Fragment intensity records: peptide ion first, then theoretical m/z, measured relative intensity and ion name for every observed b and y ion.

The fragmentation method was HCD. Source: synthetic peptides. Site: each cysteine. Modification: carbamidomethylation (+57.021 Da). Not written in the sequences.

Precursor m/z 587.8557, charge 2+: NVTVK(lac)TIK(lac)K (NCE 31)
pic 147.11 intensité 22 "y1" / pic 214.12 intensité 52 "b2" / pic 315.17 intensité 16 "b3" / pic 347.23 intensité 29 "y2" / pic 358.20 intensité 1 "b6++" / pic 381.24 intensité 6 "y5++" / pic 414.23 intensité 4 "b4" / pic 430.78 intensité 4 "y6++" / pic 460.31 intensité 14 "y3" / pic 481.30 intensité 3 "y7++"
pic 561.36 intensité 24 "y4" / pic 715.40 intensité 2 "b6" / pic 761.48 intensité 58 "y5" / pic 828.48 intensité 1 "b7" / pic 860.55 intensité 30 "y6" / pic 961.59 intensité 100 "y7" / pic 1028.60 intensité 1 "b8"

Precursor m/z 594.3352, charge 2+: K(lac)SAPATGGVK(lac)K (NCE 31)
pic 147.11 intensité 26 "y1" / pic 288.16 intensité 32 "b2" / pic 331.20 intensité 1 "y6++" / pic 347.23 intensité 36 "y2" / pic 359.19 intensité 55 "b3" / pic 366.72 intensité 1 "y7++" / pic 415.24 intensité 15 "y8++" / pic 446.30 intensité 3 "y3" / pic 450.76 intensité 12 "y9++" / pic 456.25 intensité 1 "b4"
pic 527.28 intensité 2 "b5" / pic 560.34 intensité 14 "y5" / pic 628.33 intensité 1 "b6" / pic 661.39 intensité 17 "y6" / pic 685.35 intensité 1 "b7" / pic 732.43 intensité 10 "y7" / pic 742.37 intensité 1 "b8" / pic 829.48 intensité 100 "y8" / pic 841.44 intensité 1 "b9" / pic 900.51 intensité 32 "y9"

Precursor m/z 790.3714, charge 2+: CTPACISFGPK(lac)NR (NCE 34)
pic 175.12 intensité 16 "y1" / pic 289.16 intensité 5 "y2" / pic 586.33 intensité 16 "y4" / pic 643.35 intensité 41 "y5" / pic 790.42 intensité 42 "y6" / pic 877.45 intensité 100 "y7" / pic 990.54 intensité 37 "y8"

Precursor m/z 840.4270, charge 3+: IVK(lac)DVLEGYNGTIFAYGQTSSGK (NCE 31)
pic 147.11 intensité 19 "y1" / pic 204.13 intensité 13 "y2" / pic 213.16 intensité 32 "b2" / pic 291.17 intensité 15 "y3" / pic 378.20 intensité 23 "y4" / pic 413.28 intensité 27 "b3" / pic 414.20 intensité 2 "y8++" / pic 435.25 intensité 4 "b7++" / pic 479.25 intensité 23 "y5" / pic 528.30 intensité 40 "b4"
pic 545.29 intensité 1 "b9++" / pic 607.30 intensité 5 "y6" / pic 627.37 intensité 28 "b5" / pic 630.83 intensité 1 "b11++" / pic 664.33 intensité 75 "y7" / pic 681.35 intensité 1 "b12++" / pic 740.46 intensité 15 "b6" / pic 811.43 intensité 15 "b14++" / pic 827.39 intensité 74 "y8" / pic 869.50 intensité 9 "b7"
pic 898.43 intensité 71 "y9" / pic 926.52 intensité 8 "b8" / pic 956.99 intensité 2 "b17++" / pic 996.49 intensité 2 "y19++" / pic 1045.49 intensité 100 "y10" / pic 1089.58 intensité 2 "b9" / pic 1158.57 intensité 13 "b21++" / pic 1158.58 intensité 13 "y11" / pic 1203.63 intensité 3 "b10" / pic 1259.63 intensité 6 "y12"
pic 1260.65 intensité 8 "b11" / pic 1316.65 intensité 7 "y13" / pic 1361.69 intensité 3 "b12" / pic 1430.69 intensité 3 "y14" / pic 1650.78 intensité 1 "y16"

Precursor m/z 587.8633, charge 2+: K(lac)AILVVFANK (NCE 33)
pic 147.11 intensité 17 "y1" / pic 261.16 intensité 35 "y2" / pic 272.16 intensité 100 "b2" / pic 332.19 intensité 32 "y3" / pic 385.24 intensité 88 "b3" / pic 479.26 intensité 52 "y4" / pic 498.33 intensité 9 "b4" / pic 578.33 intensité 42 "y5" / pic 597.40 intensité 6 "b5" / pic 677.40 intensité 55 "y6"
pic 696.47 intensité 4 "b6" / pic 790.48 intensité 70 "y7" / pic 903.57 intensité 68 "y8" / pic 974.60 intensité 29 "y9"